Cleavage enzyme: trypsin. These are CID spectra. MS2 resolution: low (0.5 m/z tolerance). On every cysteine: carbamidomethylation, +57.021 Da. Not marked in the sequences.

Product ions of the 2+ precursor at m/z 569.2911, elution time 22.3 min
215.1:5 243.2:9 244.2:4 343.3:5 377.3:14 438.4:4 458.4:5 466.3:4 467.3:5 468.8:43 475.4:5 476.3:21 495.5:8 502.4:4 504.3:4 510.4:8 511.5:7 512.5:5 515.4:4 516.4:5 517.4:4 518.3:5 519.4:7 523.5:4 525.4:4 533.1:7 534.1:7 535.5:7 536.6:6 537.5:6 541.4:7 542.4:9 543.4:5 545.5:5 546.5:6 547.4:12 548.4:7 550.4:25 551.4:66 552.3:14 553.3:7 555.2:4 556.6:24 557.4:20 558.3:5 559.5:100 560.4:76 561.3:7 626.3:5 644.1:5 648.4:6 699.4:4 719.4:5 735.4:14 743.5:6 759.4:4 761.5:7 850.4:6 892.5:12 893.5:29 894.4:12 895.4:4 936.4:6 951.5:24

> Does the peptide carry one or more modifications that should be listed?
No, none.

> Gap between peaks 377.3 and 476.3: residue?
A residue mass of 99.1, that of valine (V), matches the observed gap of 99.0.

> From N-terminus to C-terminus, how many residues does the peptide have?
Length: 11 residues.

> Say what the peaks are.
377.3  y3 +TTR
476.3  y4 +V
547.4  y5 +A
648.4  y6 +T
735.4  y7 +S
951.5  y9 +SE
761.5  b8
458.4  y4-H2O

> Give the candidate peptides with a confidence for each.
SVSESTAVTTR
Est. probability: 99%

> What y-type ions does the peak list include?
y3, y4, y5, y6, y7 and y9.

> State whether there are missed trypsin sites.
No site was missed.